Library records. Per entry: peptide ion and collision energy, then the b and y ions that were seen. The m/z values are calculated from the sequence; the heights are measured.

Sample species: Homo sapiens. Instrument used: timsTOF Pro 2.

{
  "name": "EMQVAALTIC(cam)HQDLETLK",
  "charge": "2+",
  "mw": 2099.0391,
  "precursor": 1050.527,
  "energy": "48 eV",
  "mzs": [260.197, 361.245, 389.149, 488.217, 490.287, 559.254, 603.371, 630.292, 718.398, 983.516, 1143.546, 1254.597, 1256.630, 1357.678, 1382.656, 1470.762, 1610.766, 1612.836],
  "intensities": [169, 446, 430, 538, 615, 522, 538, 999, 154, 584, 538, 522, 154, 154, 615, 369, 522, 154],
  "label": ["y2", "y3", "b3", "b4", "y4", "b5", "y5", "b6", "y6", "y8", "y9", "b11", "y10", "y11", "b12", "y12", "b14", "y14"]
}

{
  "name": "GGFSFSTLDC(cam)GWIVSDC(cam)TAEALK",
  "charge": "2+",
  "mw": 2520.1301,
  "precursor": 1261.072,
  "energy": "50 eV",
  "mzs": [349.151, 531.314, 632.361, 684.299, 792.392, 797.383, 994.451, 1072.440, 1093.519, 1206.604, 1392.683, 1428.625, 1449.704, 1527.694],
  "intensities": [360, 186, 653, 799, 999, 440, 306, 133, 226, 573, 440, 160, 280, 173],
  "label": ["b4", "y5", "y6", "b7", "y7", "b8", "y9", "b10", "y10", "y11", "y12", "b13", "y13", "b14"]
}

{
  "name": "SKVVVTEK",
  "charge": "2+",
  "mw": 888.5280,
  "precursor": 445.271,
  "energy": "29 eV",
  "mzs": [315.203, 377.203, 414.271, 476.271, 575.340, 674.408],
  "intensities": [743, 999, 295, 500, 487, 551],
  "label": ["b3", "y3", "b4", "y4", "y5", "y6"]
}

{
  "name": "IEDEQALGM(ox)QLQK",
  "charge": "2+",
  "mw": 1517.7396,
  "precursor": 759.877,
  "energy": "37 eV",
  "mzs": [243.134, 275.171, 358.161, 388.255, 487.203, 516.314, 615.262, 663.349, 686.299, 720.371, 799.383, 833.455, 904.492, 1032.551, 1131.499, 1161.593, 1244.583, 1276.620, 1372.641, 1405.663],
  "intensities": [267, 267, 323, 180, 565, 360, 285, 540, 168, 999, 329, 689, 583, 360, 62, 130, 62, 136, 130, 230],
  "label": ["b2", "y2", "b3", "y3", "b4", "y4", "b5", "y5", "b6", "y6", "b7", "y7", "y8", "y9", "b10", "y10", "b11", "y11", "b12", "y12"]
}

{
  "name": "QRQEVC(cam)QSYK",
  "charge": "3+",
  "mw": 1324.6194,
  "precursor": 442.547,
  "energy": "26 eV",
  "mzs": [285.167, 310.176, 343.152, 397.208, 401.187, 413.226, 525.267, 542.268, 641.337, 685.297, 801.367],
  "intensities": [60, 538, 304, 375, 364, 185, 130, 999, 152, 201, 136],
  "label": ["b2", "y2", "y5^2", "y3", "b6^2", "b3", "y4", "b4", "b5", "y5", "b6"]
}

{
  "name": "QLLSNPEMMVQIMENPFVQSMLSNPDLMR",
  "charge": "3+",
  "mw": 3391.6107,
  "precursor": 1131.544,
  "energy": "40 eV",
  "mzs": [534.270, 556.309, 631.323, 653.362, 782.404, 1125.539, 1143.554, 1163.555],
  "intensities": [427, 314, 112, 999, 348, 572, 505, 123],
  "label": ["y4", "b5", "y5", "b6", "b7", "y19^2", "b10", "y10"]
}

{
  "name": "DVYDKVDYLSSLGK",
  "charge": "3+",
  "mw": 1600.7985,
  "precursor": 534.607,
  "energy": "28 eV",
  "mzs": [317.218, 491.266, 491.282, 555.314, 604.366, 621.288, 694.359, 767.430, 835.383, 882.457, 981.525, 998.447, 1109.620, 1111.531, 1224.647],
  "intensities": [300, 587, 999, 762, 162, 287, 562, 537, 312, 375, 325, 437, 262, 662, 487],
  "label": ["y3", "y9^2", "y5", "y10^2", "y6", "b5", "y12^2", "y7", "b7", "y8", "y9", "b8", "y10", "b9", "y11"]
}

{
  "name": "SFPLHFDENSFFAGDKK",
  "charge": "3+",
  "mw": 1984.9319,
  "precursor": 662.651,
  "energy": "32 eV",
  "mzs": [235.108, 275.208, 332.160, 333.184, 390.235, 447.256, 450.235, 507.256, 518.293, 544.246, 582.303, 587.762, 665.362, 702.825, 729.372, 771.355, 812.430, 827.897, 876.423, 899.462, 973.441, 1013.505, 1087.484, 1174.516, 1257.575, 1404.643],
  "intensities": [351, 81, 81, 378, 338, 688, 182, 452, 999, 250, 338, 500, 823, 351, 338, 297, 378, 189, 175, 304, 391, 81, 162, 378, 196, 223],
  "label": ["b2", "y2", "b3", "y6^2", "y3", "y4", "y8^2", "y9^2", "y5", "b9^2", "b5", "b10^2", "y6", "y12^2", "b6", "y13^2", "y7", "y14^2", "y15^2", "y8", "b8", "y9", "b9", "b10", "y11", "y12"]
}

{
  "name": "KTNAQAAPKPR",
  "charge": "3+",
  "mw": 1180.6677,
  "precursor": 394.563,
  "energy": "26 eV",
  "mzs": [230.150, 272.172, 400.267, 415.230, 497.319, 527.294, 543.289, 568.357, 614.326, 639.394, 767.452, 838.489],
  "intensities": [247, 318, 163, 163, 999, 48, 40, 131, 107, 538, 111, 60],
  "label": ["b2", "y2", "y3", "b4", "y4", "y10^2", "b5", "y5", "b6", "y6", "y7", "y8"]
}

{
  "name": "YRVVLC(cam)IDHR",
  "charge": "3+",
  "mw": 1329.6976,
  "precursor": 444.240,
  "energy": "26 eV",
  "mzs": [312.178, 320.172, 350.663, 419.240, 427.205, 518.309, 540.289, 631.393, 700.320, 813.404],
  "intensities": [932, 799, 453, 706, 746, 999, 173, 386, 946, 453],
  "label": ["y2", "b2", "y5^2", "b3", "y3", "b4", "y4", "b5", "y5", "y6"]
}

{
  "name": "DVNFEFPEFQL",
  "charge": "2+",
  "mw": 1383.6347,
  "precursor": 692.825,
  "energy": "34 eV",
  "mzs": [215.103, 260.160, 329.146, 407.229, 476.214, 536.271, 605.257, 633.324, 752.325, 780.393, 849.378, 909.435, 978.420, 1056.504, 1125.489, 1170.547, 1253.547],
  "intensities": [179, 131, 476, 389, 599, 42, 453, 999, 295, 449, 103, 95, 127, 19, 50, 92, 21],
  "label": ["b2", "y2", "b3", "y3", "b4", "y4", "b5", "y5", "b6", "y6", "b7", "y7", "b8", "y8", "b9", "y9", "b10"]
}

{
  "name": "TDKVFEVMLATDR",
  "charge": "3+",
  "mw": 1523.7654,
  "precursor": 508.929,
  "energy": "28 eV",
  "mzs": [345.177, 391.194, 444.245, 462.231, 575.315, 591.314, 706.355, 720.356, 805.424, 819.425],
  "intensities": [312, 229, 128, 999, 541, 266, 715, 358, 367, 926],
  "label": ["b3", "y3", "b4", "y4", "y5", "b5", "y6", "b6", "y7", "b7"]
}

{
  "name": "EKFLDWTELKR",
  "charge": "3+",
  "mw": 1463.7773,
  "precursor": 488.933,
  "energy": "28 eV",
  "mzs": [416.298, 416.737, 474.251, 530.793, 545.341, 633.324, 646.388, 832.468, 947.495],
  "intensities": [966, 799, 749, 583, 699, 733, 416, 749, 999],
  "label": ["y3", "y6^2", "y7^2", "y8^2", "y4", "b5", "y5", "y6", "y7"]
}